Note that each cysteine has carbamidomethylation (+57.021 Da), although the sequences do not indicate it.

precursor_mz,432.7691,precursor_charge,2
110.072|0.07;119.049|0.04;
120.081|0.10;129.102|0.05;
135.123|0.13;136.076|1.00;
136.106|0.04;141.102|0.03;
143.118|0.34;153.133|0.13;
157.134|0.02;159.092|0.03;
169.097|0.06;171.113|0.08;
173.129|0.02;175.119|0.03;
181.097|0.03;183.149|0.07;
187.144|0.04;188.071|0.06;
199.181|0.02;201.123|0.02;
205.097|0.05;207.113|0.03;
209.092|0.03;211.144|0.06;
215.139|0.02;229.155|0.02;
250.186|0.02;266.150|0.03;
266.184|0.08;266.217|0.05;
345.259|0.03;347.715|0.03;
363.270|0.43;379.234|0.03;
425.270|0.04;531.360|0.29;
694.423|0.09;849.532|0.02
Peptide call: GLYPAPLK(+6), almost certain, 99%
Formula: C36[13C]6H67N9O10 | Monoisotopic mass: 863.5212 Da | Share of listed intensity explained: 79% | Residues whose order the peaks leave open: G1-L2, P4-A5
Annotation: 135.12 (y1-H2O+), 136.08 (Y immonium), 136.11 (y1-NH3+), 141.10 (internal PA-CO), 143.12 (a2+), 153.13 (y1+), 169.10 (internal PA), 171.11 (b2+), 183.15 (internal PL-CO), 211.14 (internal PL), 266.15 (internal PAP), 266.18 (y5++), 266.22 (y2+), 345.26 (y3-H2O+), 347.72 (y6++), 363.27 (y3+), 379.23 (internal PAPL), 531.36 (y5+), 694.42 (y6+)

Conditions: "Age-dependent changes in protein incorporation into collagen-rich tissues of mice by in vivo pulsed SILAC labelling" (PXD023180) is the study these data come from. The biological source of the sample is Mus musculus. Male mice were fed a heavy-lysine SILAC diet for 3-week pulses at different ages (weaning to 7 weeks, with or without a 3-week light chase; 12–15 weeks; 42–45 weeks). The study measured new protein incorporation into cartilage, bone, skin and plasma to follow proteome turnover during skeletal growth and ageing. Experimental condition: treatment: pulsed SILAC heavy lysine diet. Protein digestion was performed with trypsin. The fragments were produced by HCD.